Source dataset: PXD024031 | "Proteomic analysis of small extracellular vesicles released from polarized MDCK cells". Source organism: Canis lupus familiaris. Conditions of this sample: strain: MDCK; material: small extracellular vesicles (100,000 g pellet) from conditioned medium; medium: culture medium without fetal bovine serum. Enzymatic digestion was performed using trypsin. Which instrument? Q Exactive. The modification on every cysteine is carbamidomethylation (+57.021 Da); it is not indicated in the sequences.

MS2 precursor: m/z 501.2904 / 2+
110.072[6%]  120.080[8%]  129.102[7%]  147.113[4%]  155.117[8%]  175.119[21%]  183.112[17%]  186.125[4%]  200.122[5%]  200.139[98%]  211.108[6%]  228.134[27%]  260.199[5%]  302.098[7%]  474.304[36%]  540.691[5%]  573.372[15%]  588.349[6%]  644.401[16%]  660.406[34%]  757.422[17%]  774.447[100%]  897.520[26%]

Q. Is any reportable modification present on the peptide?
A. Nope.

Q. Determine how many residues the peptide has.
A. A total of 9 residues.

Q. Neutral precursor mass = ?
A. First m/z − 1.00728, then × 2: 1000.566 Da.

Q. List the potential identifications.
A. NLNSVSVLR
Est. probability: 99%

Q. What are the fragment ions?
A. 774.45 y_7, 200.14 a_2, 474.30 y_4, 660.41 y_6, 228.13 b_2, 175.12 y_1, 757.42 y_7-NH3, 573.37 y_5, 211.11 b_2-NH3

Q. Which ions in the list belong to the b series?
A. b2.

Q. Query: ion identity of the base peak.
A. The signal at m/z 774.447 is annotated y_7: the last 7 residues (NSVSVLR), charge 1+.